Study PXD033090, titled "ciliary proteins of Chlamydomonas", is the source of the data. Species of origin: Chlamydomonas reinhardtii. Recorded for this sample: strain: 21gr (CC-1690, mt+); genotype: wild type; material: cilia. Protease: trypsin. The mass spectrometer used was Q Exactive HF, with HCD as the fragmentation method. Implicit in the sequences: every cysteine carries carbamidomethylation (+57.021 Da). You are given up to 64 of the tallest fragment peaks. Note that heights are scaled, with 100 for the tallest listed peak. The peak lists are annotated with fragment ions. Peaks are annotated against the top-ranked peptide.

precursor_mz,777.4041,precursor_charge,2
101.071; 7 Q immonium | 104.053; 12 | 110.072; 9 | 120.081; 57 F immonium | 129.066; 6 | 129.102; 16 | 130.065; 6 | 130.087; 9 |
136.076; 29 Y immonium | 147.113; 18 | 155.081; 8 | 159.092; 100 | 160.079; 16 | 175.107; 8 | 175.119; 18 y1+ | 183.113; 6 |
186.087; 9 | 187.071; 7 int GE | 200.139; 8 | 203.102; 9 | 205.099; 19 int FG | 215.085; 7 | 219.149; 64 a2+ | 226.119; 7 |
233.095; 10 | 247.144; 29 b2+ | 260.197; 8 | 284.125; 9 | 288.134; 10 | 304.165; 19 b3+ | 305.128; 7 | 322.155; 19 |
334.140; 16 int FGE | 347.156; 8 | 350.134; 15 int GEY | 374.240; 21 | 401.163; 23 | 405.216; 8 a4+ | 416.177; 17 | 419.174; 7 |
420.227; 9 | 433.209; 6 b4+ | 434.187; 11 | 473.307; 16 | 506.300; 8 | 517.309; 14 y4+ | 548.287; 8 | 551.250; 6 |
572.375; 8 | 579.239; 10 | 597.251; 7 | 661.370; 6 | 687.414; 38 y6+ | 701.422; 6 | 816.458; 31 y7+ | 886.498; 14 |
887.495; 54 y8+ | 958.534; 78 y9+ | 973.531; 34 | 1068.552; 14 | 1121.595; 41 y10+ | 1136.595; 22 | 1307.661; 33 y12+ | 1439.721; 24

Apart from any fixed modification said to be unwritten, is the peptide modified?
No modifications to list.

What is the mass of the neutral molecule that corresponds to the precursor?
Multiplying (m/z − 1.00728) by 2 gives a neutral mass of 1552.794 Da.

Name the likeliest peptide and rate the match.
VFGEYAAEGITQLR
Confidence: 99%